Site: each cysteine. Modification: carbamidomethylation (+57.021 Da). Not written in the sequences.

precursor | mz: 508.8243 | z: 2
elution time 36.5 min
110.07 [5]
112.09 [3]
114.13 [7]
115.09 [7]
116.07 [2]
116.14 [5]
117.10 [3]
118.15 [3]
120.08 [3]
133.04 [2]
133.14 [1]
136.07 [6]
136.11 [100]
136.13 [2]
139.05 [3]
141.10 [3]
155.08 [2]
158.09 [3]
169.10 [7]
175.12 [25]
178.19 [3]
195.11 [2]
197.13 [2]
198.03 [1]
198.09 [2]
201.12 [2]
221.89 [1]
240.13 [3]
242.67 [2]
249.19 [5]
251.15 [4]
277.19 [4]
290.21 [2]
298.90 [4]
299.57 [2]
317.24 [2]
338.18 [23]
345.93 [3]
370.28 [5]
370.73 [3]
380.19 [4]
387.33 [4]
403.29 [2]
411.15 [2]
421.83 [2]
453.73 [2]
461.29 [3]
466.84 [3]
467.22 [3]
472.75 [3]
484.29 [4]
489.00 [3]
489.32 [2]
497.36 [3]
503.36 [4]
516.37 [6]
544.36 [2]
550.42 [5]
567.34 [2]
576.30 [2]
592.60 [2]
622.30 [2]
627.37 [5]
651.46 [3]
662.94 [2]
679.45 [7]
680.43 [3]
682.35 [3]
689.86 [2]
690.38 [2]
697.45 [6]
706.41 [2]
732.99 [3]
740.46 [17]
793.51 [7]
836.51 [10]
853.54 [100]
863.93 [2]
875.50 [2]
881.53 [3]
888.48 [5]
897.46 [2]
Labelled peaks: 112.09 [R-NH3 immonium], 136.07 [Y immonium], 136.11 [a1], 158.09 [y1-NH3], 175.12 [y1], 249.19 [a2], 277.19 [b2], 338.18 [y2], 370.73 [y5^2+], 387.33 [internal-IIK(me2+4)], 403.29 [internal-IK(me2+4)E], 467.22 [y3], 516.37 [internal-IIK(me2+4)E], 550.42 [b4], 627.37 [y4], 740.46 [y5], 836.51 [y6-NH3], 853.54 [y6]
Ranking:
  (me2+4)-MIIK(me2+4)EYR (45%)
  (me2+4)-MLLK(me2+4)EYR (45%)
Mass alone cannot separate the I and L versions.
Observed mass: 1015.634 Da

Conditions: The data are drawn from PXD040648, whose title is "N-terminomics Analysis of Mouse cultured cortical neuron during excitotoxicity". The sample analysed here came from Mus musculus. Sample details: strain: C57BL/6; material: primary cortical neurons (embryonic, 7 days in vitro); medium: neurobasal medium with B27; extract: N-terminal peptide enrichment (TAILS); fraction: fraction 2. The digestion used trypsin. Run on LTQ Orbitrap, fragmented with HCD.